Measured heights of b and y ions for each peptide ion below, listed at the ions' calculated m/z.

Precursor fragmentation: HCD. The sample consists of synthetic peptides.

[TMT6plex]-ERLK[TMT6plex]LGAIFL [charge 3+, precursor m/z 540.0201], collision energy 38
- m/z:613.903 | rel_int:999 | label:b7 2+
- m/z:670.445 | rel_int:639 | label:b8 2+
- m/z:279.170 | rel_int:360 | label:y2
- m/z:578.384 | rel_int:250 | label:b6 2+
- m/z:132.102 | rel_int:180 | label:y1
- m/z:743.979 | rel_int:140 | label:b9 2+
- m/z:258.161 | rel_int:50 | label:b2 2+
- m/z:493.332 | rel_int:30 | label:b4 2+
- m/z:359.213 | rel_int:20 | label:b1
- m/z:549.874 | rel_int:20 | label:b5 2+
- m/z:630.424 | rel_int:20 | label:y9 2+
- m/z:1226.798 | rel_int:20 | label:b7
- m/z:515.314 | rel_int:10 | label:b2
- m/z:1155.761 | rel_int:10 | label:b6

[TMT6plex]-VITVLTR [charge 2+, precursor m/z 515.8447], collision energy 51
- m/z:175.119 | rel_int:999 | label:y1
- m/z:543.370 | rel_int:819 | label:b3
- m/z:329.239 | rel_int:769 | label:b1
- m/z:442.323 | rel_int:609 | label:b2
- m/z:276.167 | rel_int:130 | label:y2
- m/z:642.439 | rel_int:120 | label:b4
- m/z:389.251 | rel_int:90 | label:y3
- m/z:589.367 | rel_int:70 | label:y5
- m/z:702.451 | rel_int:60 | label:y6
- m/z:488.319 | rel_int:50 | label:y4
- m/z:755.523 | rel_int:10 | label:b5

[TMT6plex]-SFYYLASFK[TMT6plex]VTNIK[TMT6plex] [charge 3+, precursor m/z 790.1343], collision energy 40
- m/z:376.276 | rel_int:999 | label:y1
- m/z:627.334 | rel_int:589 | label:b3
- m/z:704.450 | rel_int:539 | label:y4
- m/z:464.271 | rel_int:460 | label:b2
- m/z:317.202 | rel_int:450 | label:b1
- m/z:903.481 | rel_int:390 | label:b5
- m/z:974.518 | rel_int:370 | label:b6
- m/z:489.360 | rel_int:360 | label:y2
- m/z:803.519 | rel_int:300 | label:y5
- m/z:940.522 | rel_int:230 | label:b12 2+
- m/z:603.403 | rel_int:220 | label:y3
- m/z:783.442 | rel_int:220 | label:b9 2+
- m/z:1061.551 | rel_int:210 | label:b7
- m/z:697.942 | rel_int:170 | label:y8 2+
- m/z:733.461 | rel_int:150 | label:y9 2+
- m/z:871.534 | rel_int:100 | label:y11 2+
- m/z:1465.914 | rel_int:90 | label:y9
- m/z:654.426 | rel_int:80 | label:y7 2+
- m/z:832.976 | rel_int:80 | label:b10 2+
- m/z:883.500 | rel_int:70 | label:b11 2+
- m/z:1394.877 | rel_int:70 | label:y8
- m/z:1307.845 | rel_int:60 | label:y7
- m/z:953.066 | rel_int:50 | label:y12 2+

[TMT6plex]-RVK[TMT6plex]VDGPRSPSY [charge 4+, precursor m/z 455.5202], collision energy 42
- m/z:352.903 | rel_int:999 | label:b5 3+
- m/z:528.850 | rel_int:440 | label:b5 2+
- m/z:763.373 | rel_int:440 | label:y7
- m/z:182.081 | rel_int:250 | label:y1
- m/z:371.910 | rel_int:210 | label:b6 3+
- m/z:605.887 | rel_int:130 | label:b7 2+
- m/z:386.271 | rel_int:100 | label:b1
- m/z:485.340 | rel_int:100 | label:b2
- m/z:366.166 | rel_int:90 | label:y3
- m/z:193.639 | rel_int:80 | label:b1 2+
- m/z:404.261 | rel_int:80 | label:b7 3+
- m/z:557.361 | rel_int:70 | label:b6 2+
- m/z:269.113 | rel_int:60 | label:y2
- m/z:281.537 | rel_int:60 | label:b3 3+
- m/z:421.802 | rel_int:60 | label:b3 2+
- m/z:706.352 | rel_int:50 | label:y6
- m/z:517.656 | rel_int:40 | label:b10 3+
- m/z:878.400 | rel_int:40 | label:y8
- m/z:314.560 | rel_int:30 | label:b4 3+

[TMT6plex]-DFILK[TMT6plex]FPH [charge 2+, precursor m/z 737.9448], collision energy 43
- m/z:156.077 | rel_int:999 | label:y1
- m/z:605.350 | rel_int:729 | label:b3
- m/z:492.266 | rel_int:579 | label:b2
- m/z:345.197 | rel_int:500 | label:b1
- m/z:718.434 | rel_int:480 | label:b4
- m/z:538.349 | rel_int:410 | label:b5 2+
- m/z:253.130 | rel_int:230 | label:y2
- m/z:611.884 | rel_int:130 | label:b6 2+
- m/z:757.456 | rel_int:90 | label:y4
- m/z:1075.692 | rel_int:90 | label:b5
- m/z:870.540 | rel_int:60 | label:y5
- m/z:400.198 | rel_int:30 | label:y3